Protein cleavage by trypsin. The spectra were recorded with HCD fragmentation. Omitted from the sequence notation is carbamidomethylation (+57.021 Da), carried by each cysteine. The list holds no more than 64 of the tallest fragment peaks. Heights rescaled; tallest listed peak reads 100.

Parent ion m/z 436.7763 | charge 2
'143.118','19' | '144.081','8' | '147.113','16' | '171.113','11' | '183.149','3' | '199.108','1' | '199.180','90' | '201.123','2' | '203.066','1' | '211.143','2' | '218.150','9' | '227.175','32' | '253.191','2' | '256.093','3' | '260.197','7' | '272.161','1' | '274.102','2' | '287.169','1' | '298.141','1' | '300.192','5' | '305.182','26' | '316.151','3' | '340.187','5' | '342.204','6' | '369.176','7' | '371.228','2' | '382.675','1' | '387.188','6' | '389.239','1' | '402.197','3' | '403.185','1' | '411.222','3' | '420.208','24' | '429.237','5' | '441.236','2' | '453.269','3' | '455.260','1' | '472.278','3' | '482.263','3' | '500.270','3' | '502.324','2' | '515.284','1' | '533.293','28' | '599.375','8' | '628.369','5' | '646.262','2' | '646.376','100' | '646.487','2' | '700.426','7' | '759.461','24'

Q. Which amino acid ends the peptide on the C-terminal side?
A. Lysine (K).

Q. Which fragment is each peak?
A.
m/z 147.11: y(1)
m/z 199.18: a(2)
m/z 201.12: y(2)-17
m/z 203.07: DS internal
m/z 218.15: y(2)
m/z 227.18: b(2)
m/z 256.09: DSA-18 internal
m/z 274.10: DSA internal
m/z 287.17: y(3)-18
m/z 298.14: LDS-18 internal
m/z 305.18: y(3)
m/z 316.15: LDS internal
m/z 342.20: LLD internal
m/z 371.23: y(7)-18^2
m/z 387.19: LDSA internal
m/z 402.20: y(4)-18
m/z 403.19: y(4)-17
m/z 420.21: y(4)
m/z 429.24: LLDS internal
m/z 515.28: y(5)-18
m/z 533.29: y(5)
m/z 628.37: y(6)-18
m/z 646.38: y(6)
m/z 759.46: y(7)

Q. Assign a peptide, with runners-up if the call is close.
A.
- IILLDSAK (99%)
Probably mixed in: GITPLELK/2 at m/z 435.77, with b(2) 171.11, y(2) 260.20, b(3) 272.16, y(3) 389.24, y(4) 502.32, y(5) 599.38, y(6) 700.43